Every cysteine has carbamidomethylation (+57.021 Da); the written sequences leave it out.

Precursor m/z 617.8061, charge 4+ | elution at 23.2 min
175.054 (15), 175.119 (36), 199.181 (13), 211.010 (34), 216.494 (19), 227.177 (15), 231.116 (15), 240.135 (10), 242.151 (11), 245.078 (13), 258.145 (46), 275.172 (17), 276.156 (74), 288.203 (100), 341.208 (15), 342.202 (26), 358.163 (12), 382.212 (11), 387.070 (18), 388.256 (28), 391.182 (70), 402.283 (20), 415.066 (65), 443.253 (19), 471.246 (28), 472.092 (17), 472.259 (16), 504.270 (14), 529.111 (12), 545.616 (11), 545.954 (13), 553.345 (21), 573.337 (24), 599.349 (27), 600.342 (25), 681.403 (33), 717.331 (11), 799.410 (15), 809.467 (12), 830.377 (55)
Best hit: VTRPVQQPEGNKDDEEEDVRK
Confidence: 90%
Calculated monoisotopic mass: 2467.1939 Da; Intensity explained: 16%; Cleavages seen: 5 of 20; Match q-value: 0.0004; Source protein: Uncharacterized protein (Esi_0075_0022, D7G6H7); Location: 110-130; Residues the ladder does not order: V1-V5, P8-E9, G10-D18, V19-K21
Labelled peaks: {"341.208": "b6(2+)", "402.283": "y3", "553.345": "b5", "681.403": "b6", "717.331": "y12(2+)", "809.467": "b7", "830.377": "y14(2+)"}

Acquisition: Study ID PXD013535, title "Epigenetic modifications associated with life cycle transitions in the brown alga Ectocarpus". Organism: Ectocarpus siliculosus. Sample details: strain: Ec32; material: histones from isolated nuclei; extract: acid-extracted histones, SDS-PAGE gel band, protease digest. The enzyme used for digestion was trypsin. The fragmentation method was HCD, and the measurements were made on Q Exactive HF-X.